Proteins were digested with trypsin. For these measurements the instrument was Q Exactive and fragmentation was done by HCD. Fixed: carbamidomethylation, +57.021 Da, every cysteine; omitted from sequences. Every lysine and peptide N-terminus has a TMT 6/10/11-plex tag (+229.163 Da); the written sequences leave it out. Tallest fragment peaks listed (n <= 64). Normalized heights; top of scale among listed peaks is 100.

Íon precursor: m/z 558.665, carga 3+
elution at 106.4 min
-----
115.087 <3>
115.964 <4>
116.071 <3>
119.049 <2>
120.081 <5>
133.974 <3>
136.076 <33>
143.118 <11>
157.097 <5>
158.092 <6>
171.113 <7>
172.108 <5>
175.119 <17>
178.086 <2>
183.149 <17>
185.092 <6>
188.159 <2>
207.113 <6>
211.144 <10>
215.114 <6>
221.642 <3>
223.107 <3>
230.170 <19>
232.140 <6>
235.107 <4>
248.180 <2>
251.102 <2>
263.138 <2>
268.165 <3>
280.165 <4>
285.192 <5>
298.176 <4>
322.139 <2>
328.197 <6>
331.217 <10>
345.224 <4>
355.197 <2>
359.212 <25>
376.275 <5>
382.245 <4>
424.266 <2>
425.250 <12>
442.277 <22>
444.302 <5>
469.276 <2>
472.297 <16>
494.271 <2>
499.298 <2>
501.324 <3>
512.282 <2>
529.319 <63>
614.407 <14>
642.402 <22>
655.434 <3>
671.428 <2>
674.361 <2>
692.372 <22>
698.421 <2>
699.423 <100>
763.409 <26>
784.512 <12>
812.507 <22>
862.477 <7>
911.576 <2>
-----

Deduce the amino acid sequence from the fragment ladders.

For precursor m/z 558.665 and charge 3+: neutral mass 1672.973 Da.

y series, C-terminal residue first, counted from water plus a proton (19.018):
y1 175.119: +156.101 = R
y2 232.140: +57.021 = G
y3 345.224: +113.084 = L/I
y4 442.277: +97.053 = P
y6 692.372: +250.095 = a gap, perhaps S + Y
y7 763.409: +71.037 = A
y8 862.477: +99.068 = V
Remainder from the last y ion to MH+: 811.50 = an unassigned stretch

The b-ion series, read from the N-terminus, with a start of 1.007 (one proton):
b1 359.212: +358.205 = E with the terminal +229.16
b2 472.297: +113.085 = L/I
b3 529.319: +57.022 = G
b4 642.402: +113.083 = L/I
b5 699.423: +57.021 = G
b6 812.507: +113.084 = L/I
b7 911.576: +99.069 = V

Putting the steps together: ELGLGLVA<gap 250.095>PLGR. This is not a full sequence. Leu and Ile weigh the same, so both are written L.

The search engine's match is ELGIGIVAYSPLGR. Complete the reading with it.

250.095: YS, 250.095 by calculation
Total: 1672.971 Da calculated, 1672.973 Da from the precursor.

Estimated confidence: 0.99
Interpreted peaks: 699.423 [b5] | 529.319 [b3] | 136.076 [imm. Y] | 763.409 [y7] | 359.212 [b1] | 642.402 [b4] | 442.277 [y4] | 692.372 [y6] | 812.507 [b6] | 230.170 [cleaved tag] | 175.119 [y1] | 183.149 [internal-PL-CO] | 472.297 [b2] | 614.407 [a4] | 425.250 [y4-NH3] | 784.512 [a6] | 143.118 [internal-LG-CO] | 211.144 [internal-PL] | 331.217 [a1] | 862.477 [y8] | 171.113 [internal-LG] | 158.092 [y1-NH3] | 232.140 [y2] | 185.092 [internal-SP] | 207.113 [internal-AY-CO] | 215.114 [y2-NH3] | 328.197 [y3-NH3] | 444.302 [a2] | 157.097 [internal-SP-CO] | 298.176 [internal-SPL] | 345.224 [y3] | 235.107 [internal-AY] | 280.165 [internal-SPL-H2O] | 501.324 [a3] | 223.107 [internal-YS-CO] | 268.165 [internal-PLG] | 221.642 [y4++] | 322.139 [internal-AYS] | 674.361 [y6-H2O] | 512.282 [y5-NH3] | 671.428 [a5] | 911.576 [b7] | 355.197 [internal-SPLG] | 251.102 [internal-YS] | 424.266 [y4-H2O]